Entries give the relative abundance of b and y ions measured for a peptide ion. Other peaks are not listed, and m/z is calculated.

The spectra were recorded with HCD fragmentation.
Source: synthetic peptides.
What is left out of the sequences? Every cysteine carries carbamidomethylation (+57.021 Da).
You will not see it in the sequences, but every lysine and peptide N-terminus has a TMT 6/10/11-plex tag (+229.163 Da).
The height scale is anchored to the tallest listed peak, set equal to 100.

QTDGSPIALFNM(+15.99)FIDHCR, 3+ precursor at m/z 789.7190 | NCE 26
```
335.150	25 = y2+
472.209	50 = y3+
574.303	25 = b3+
587.235	75 = y4+
628.271	25 = y9++
700.320	50 = y5+
718.357	100 = b5+
847.388	50 = y6+
928.494	25 = b7+
994.423	25 = y7+
999.531	100 = b8+
1108.466	50 = y8+
1112.615	50 = b9+
```

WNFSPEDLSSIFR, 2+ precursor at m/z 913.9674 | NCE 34
```
175.119	34 = y1+
322.187	6 = y2+
416.250	43 = b1+
435.271	3 = y3+
522.303	5 = y4+
530.292	39 = b2+
609.336	6 = y5+
677.361	31 = b3+
722.420	100 = y6+
764.393	54 = b4+
837.446	13 = y7+
966.489	2 = y8+
990.488	11 = b6+
1063.542	36 = y9+
1105.515	53 = b7+
1150.574	26 = y10+
1218.599	7 = b8+
1297.642	15 = y11+
1305.631	5 = b9+
1392.663	7 = b10+
1411.685	26 = y12+
1505.747	3 = b11+
```

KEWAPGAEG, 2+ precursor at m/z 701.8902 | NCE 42
```
205.082	9 = y2+
276.119	7 = y3+
333.140	5 = y4+
430.193	61 = y5+
487.297	100 = b4++
501.230	5 = y6+
535.824	21 = b5++
564.334	80 = b6++
587.428	32 = b1+
599.853	18 = b7++
664.374	5 = b8++
716.471	66 = b2+
902.550	39 = b3+
973.587	27 = b4+
1127.661	4 = b6+
```

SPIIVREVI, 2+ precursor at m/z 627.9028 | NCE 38
```
132.102	8 = y1+
231.170	16 = y2+
317.202	94 = b1+
448.300	47 = b6++
469.805	3 = y8++
512.821	34 = b7++
516.314	8 = y4+
527.339	53 = b3+
562.355	29 = b8++
615.382	11 = y5+
640.423	88 = b4+
728.466	13 = y6+
739.492	24 = b5+
841.551	7 = y7+
938.603	100 = y8+
```